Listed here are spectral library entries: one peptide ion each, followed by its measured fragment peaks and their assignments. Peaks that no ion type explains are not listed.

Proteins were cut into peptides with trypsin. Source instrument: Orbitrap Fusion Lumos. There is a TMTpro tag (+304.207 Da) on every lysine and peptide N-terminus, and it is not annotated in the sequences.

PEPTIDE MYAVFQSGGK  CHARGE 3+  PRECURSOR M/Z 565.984
120.081/0.563 [F immonium];
226.164/0.033 [y1 2+];
254.674/0.020 [y2 2+];
276.134/0.123 [internal-FQ];
283.185/0.019 [y3 2+];
305.214/0.081 [tag ion];
381.725/0.084 [y5-H2O 2+];
408.261/0.042 [a1];
436.254/0.195 [b1];
451.319/0.151 [y1];
508.341/0.220 [y2];
571.323/0.025 [a2];
599.317/0.386 [b2];
642.360/0.096 [a3];
652.394/0.500 [y4];
670.355/1.000 [b3];
741.430/0.117 [a4];
763.428/0.106 [y5-NH3];
769.423/0.712 [b4];
780.453/0.049 [y5];
888.496/0.025 [a5];
916.491/0.101 [b5];
927.520/0.025 [y6]
Est. probability: 0.99

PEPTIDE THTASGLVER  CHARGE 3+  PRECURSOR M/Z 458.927
110.071/0.838 [H immonium];
175.119/0.456 [y1];
272.164/0.437 [b2 2+];
304.161/0.189 [y2];
305.214/0.183 [tag ion];
313.683/0.515 [b3-H2O 2+];
322.688/0.371 [b3 2+];
378.268/0.128 [a1];
403.230/0.098 [y3];
406.262/0.863 [b1];
421.228/0.238 [b6-H2O 2+];
452.923/0.343 [parent-H2O 3+];
476.255/0.261 [y9-H2O 2+];
515.327/0.094 [a2];
516.314/0.084 [y4];
525.310/0.063 [b2-H2O];
543.321/0.289 [b2];
573.335/0.394 [y5];
660.367/1.000 [y6];
731.403/0.820 [y7];
814.440/0.090 [y8-H2O];
832.449/0.358 [y8];
951.500/0.081 [y9-H2O];
969.504/0.056 [y9]
Est. probability: 0.99

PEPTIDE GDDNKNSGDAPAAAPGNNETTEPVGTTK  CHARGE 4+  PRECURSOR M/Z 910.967
169.133/0.099 [internal-PV-CO];
197.128/0.057 [internal-PV];
240.134/0.032 [internal-APA];
254.150/0.027 [internal-PVG];
269.124/0.047 [internal-PGN];
311.171/0.031 [internal-APAA];
383.167/0.088 [internal-PGNN];
444.777/0.065 [y6-H2O 2+];
451.320/0.197 [y1];
453.782/0.313 [y6 2+];
477.263/0.045 [b2];
512.209/0.204 [internal-PGNNE];
552.367/0.246 [y2];
569.821/0.052 [b5 2+];
592.290/0.077 [b3];
613.257/0.058 [internal-PGNNET];
626.841/0.056 [b6 2+];
653.415/0.163 [y3];
670.359/0.037 [b7 2+];
692.425/0.067 [y4-H2O];
710.437/0.577 [y4];
756.382/0.521 [b9 2+];
791.901/0.655 [b10 2+];
809.506/0.102 [y5];
840.427/0.067 [b11 2+];
875.946/0.364 [b12 2+];
888.547/0.086 [y6-H2O];
906.557/0.809 [y6];
938.475/0.060 [b14-NH3 2+];
946.983/1.000 [b14 2+];
1017.591/0.038 [y7-H2O];
1035.602/0.057 [y7];
1081.042/0.036 [b17 2+];
1136.642/0.043 [y8];
1237.693/0.032 [y9];
1511.754/0.063 [b9];
1582.796/0.067 [b10];
1892.965/0.056 [b14]
Est. probability: 0.99

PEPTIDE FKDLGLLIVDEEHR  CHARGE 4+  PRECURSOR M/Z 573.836
110.071/0.028 [H immonium];
175.118/0.075 [y1];
199.180/0.025 [internal-LL-CO];
227.175/0.020 [internal-LL];
276.629/0.017 [y4-H2O 2+];
295.150/0.024 [y2-NH3];
305.212/0.024 [tag ion];
312.177/0.160 [y2];
343.148/0.019 [y5 2+];
392.682/0.036 [y6 2+];
441.219/0.060 [y3];
442.795/0.031 [b2 2+];
449.224/0.014 [y7 2+];
452.283/0.017 [b1];
500.309/0.384 [b3 2+];
556.851/0.109 [b4 2+];
570.261/0.189 [y4];
585.361/1.000 [b5 2+];
641.903/0.952 [b6 2+];
685.288/0.354 [y5];
698.445/0.431 [b7 2+];
754.986/0.040 [b8 2+];
766.345/0.012 [y6-H2O];
767.335/0.018 [y6-NH3];
784.355/0.435 [y6];
897.439/0.201 [y7];
1010.515/0.051 [y8]
Est. probability: 0.99

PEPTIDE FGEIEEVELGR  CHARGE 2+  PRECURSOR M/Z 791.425
175.119/0.423 [y1];
215.113/0.117 [y2-NH3];
232.140/0.109 [y2];
305.214/0.224 [tag ion];
328.197/0.167 [y3-NH3];
345.224/0.909 [y3];
358.161/0.073 [internal-EEV];
372.176/0.060 [internal-EIE];
424.288/0.236 [a1];
452.282/0.575 [b1];
474.266/0.196 [y4];
509.304/0.111 [b2];
573.334/0.726 [y5];
610.352/0.081 [a3];
638.346/0.620 [b3];
702.377/0.613 [y6];
723.437/0.063 [a4];
751.430/0.517 [b4];
782.419/0.242 [parent-H2O 2+];
831.418/0.262 [y7];
852.483/0.055 [a5];
880.472/0.536 [b5];
944.502/0.564 [y8];
981.519/0.115 [a6];
1009.515/0.929 [b6];
1073.546/0.169 [y9];
1108.584/0.262 [b7];
1130.566/1.000 [y10];
1209.625/0.061 [a8];
1237.625/0.539 [b8]
Est. probability: 0.99